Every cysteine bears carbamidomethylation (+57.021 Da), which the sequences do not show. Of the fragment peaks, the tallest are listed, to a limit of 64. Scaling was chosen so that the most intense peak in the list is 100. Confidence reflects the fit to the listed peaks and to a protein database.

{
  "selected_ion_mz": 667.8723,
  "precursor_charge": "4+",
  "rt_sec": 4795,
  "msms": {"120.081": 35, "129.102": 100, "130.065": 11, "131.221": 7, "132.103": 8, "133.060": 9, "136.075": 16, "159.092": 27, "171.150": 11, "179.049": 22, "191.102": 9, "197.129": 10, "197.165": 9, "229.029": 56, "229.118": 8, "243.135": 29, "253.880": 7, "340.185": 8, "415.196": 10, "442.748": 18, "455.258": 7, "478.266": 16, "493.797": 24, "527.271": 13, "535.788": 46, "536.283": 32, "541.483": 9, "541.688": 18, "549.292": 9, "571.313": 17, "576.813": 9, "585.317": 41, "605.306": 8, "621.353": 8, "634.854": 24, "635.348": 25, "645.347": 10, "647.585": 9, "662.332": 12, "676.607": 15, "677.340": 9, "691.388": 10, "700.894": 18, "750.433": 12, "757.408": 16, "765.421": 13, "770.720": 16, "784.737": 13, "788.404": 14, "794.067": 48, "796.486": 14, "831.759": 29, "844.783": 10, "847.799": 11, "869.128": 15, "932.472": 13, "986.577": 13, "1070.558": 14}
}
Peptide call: KGRIAVGSDADVVIWDPDKLKTITA [0.90]
Molecular formula: C119H198N32O37
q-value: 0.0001
Organism: Homo sapiens
Precursor neutral mass: 2667.460 Da
Stretches of unproven order: K1-D9, W15-D16, P17-I23, T24-A25
Interpreted peaks: {"b11²⁺": 535.788, "b12²⁺": 585.317, "Imm-W": 159.092, "y11-H2O²⁺": 635.348, "y9²⁺": 493.797, "b13²⁺": 634.854, "b9²⁺": 442.748, "y12²⁺": 700.894, "b10²⁺": 478.266, "b11": 1070.558, "b11-NH3²⁺": 527.271, "y9": 986.577, "y13²⁺": 750.433, "b14²⁺": 691.388, "int. IWD": 415.196, "y2": 191.102, "b12-NH3²⁺": 576.813}

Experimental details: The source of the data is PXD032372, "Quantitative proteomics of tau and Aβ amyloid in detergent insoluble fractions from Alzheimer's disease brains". The specimen is from Homo sapiens. Experimental condition: material: frontal cortex; clinical group: Alzheimer's disease. Digested with Lys-N. Instrument = Orbitrap Eclipse; fragmentation = HCD.